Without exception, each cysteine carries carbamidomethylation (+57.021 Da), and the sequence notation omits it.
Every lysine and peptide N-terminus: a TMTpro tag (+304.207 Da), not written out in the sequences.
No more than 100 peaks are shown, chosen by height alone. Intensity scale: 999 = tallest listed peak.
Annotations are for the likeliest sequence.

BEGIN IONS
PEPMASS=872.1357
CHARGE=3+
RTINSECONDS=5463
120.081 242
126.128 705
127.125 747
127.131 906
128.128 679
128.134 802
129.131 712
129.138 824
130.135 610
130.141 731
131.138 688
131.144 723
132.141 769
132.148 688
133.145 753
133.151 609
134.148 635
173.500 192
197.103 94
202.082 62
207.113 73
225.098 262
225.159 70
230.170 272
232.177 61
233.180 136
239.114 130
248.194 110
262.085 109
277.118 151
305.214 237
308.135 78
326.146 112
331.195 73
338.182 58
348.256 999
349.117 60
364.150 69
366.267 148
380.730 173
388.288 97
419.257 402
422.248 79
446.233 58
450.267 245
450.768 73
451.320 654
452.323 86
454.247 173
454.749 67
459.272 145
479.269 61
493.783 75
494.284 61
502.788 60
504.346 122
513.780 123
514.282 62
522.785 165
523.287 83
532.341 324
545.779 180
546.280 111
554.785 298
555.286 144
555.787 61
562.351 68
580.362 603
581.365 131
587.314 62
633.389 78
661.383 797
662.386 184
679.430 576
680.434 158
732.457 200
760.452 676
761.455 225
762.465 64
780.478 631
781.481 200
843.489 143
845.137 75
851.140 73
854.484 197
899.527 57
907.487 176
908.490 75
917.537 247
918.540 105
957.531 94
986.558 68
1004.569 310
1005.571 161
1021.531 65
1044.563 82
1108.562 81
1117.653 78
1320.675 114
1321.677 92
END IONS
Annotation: immonium F = 120.081 | reporter ion = 126.128 | reporter ion = 127.125 | reporter ion = 127.131 | reporter ion = 128.128 | reporter ion = 128.134 | reporter ion = 129.131 | reporter ion = 129.138 | reporter ion = 130.135 | reporter ion = 130.141 | reporter ion = 131.138 | reporter ion = 131.144 | reporter ion = 132.141 | reporter ion = 132.148 | reporter ion = 133.145 | reporter ion = 133.151 | reporter ion = 134.148 | int. SH-CO = 197.103 | int. NS = 202.082 | int. SH = 225.098 | int. HT = 239.114 | int. M[+15.9949]N = 262.085 | int. FE = 277.118 | tag ion = 305.214 | int. SHT-H2O = 308.135 | int. SHT = 326.146 | int. LSH = 338.182 | int. M[+15.9949]NS = 349.117 | int. SFE = 364.150 | b1 = 419.257 | y5-H2O^2 = 450.267 | y5-H2O^2 13C = 450.768 | y1 = 451.320 | y1 13C = 452.323 | y5^2 = 459.272 | y6-H2O^2 = 493.783 | y6-H2O^2 13C = 494.284 | y6^2 = 502.788 | a2 = 504.346 | b2 = 532.341 | y2-H2O = 562.351 | y2 = 580.362 | y2 13C = 581.365 | a3 = 633.389 | b3 = 661.383 | b3 13C = 662.386 | y3 = 679.430 | y3 13C = 680.434 | a4 = 732.457 | b4 = 760.452 | b4 13C = 761.455 | y4-H2O = 762.465 | y4 = 780.478 | y4 13C = 781.481 | b5-CH4SO = 843.489 | y5-H2O = 899.527 | b5 = 907.487 | b5 13C = 908.490 | y5 = 917.537 | y5 13C = 918.540 | b6-CH4SO = 957.531 | y6-H2O = 986.558 | y6 = 1004.569 | y6 13C = 1005.571 | b6 = 1021.531 | b7-CH4SO = 1044.563 | b7 = 1108.562 | y7 = 1117.653 | b9-CH4SO = 1320.675 | b9-CH4SO 13C = 1321.677
Likeliest peptide: NIEVM[+15.9949]NSFELLSHTVEK
Est. probability: 99%
PTMs: oxidation on M5; Monoisotopic mass: 2613.3969 Da; Share of listed intensity explained: 83%; Backbone bonds with an ion: 14 of 16; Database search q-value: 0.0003; Stretches of unproven order: F8-L10

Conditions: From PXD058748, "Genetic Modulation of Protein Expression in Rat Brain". Species sampled: Rattus norvegicus. Sample conditions: material: whole brain. Protease: trypsin. The peptide ions were fragmented by HCD; the mass spectrometer was Orbitrap Fusion.